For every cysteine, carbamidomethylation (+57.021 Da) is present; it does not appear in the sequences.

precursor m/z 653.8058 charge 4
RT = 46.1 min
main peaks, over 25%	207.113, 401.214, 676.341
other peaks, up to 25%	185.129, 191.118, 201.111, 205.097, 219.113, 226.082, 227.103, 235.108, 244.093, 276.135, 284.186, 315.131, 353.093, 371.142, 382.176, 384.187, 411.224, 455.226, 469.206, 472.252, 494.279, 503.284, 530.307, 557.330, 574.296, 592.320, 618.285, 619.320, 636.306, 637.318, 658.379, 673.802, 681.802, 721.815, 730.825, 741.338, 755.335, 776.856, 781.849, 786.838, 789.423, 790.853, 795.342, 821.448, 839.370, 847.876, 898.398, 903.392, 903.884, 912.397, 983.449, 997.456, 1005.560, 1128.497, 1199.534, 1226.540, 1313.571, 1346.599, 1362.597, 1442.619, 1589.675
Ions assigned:
  401.21 y3 +PER
  201.11 y3++
  472.25 y4 +A
  619.32 y5 +F
  676.34 y6 +G
  789.42 y7 +I
  235.11 b2 +SF
  382.18 b3 +F
  469.21 b4 +S
  1362.60 b11
  681.80 b11++
  755.34 b12++ +F
  790.85 b13++ +A
  847.88 b14++ +N
  912.40 b15++ +E
  384.19 y3-NH3
  455.23 y4-NH3
  781.85 b13-H2O++
  839.37 b14-NH3++
  903.39 b15-H2O++
  903.88 b15-NH3++
  207.11 a2
  191.12 int FA-CO
  205.10 int GF
  219.11 int FA
  226.08 int NE-H2O
  227.10 int PE
  244.09 int NE
  276.14 int GFA
  315.13 int ANE
First choice: SFFSEKDRYSDFANEIGFAPER
Chance of being right: 99%
PTMs: none; Theoretical neutral mass: 2611.1979 Da; Bonds covered: 12 of 21; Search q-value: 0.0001; Protein match: Type IV major pilin protein PilA (pilA, Q59589); Position in protein: 61-82; Organism: Myxococcus xanthus

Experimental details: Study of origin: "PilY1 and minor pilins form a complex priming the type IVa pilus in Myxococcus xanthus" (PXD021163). Sample origin: Myxococcus xanthus DK 1622. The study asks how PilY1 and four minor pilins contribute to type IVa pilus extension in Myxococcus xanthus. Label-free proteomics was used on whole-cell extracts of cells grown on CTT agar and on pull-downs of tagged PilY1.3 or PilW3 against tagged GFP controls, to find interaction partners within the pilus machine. Experimental condition: strain: DK1622 derivative. Protease: trypsin. Spectra from Q Exactive.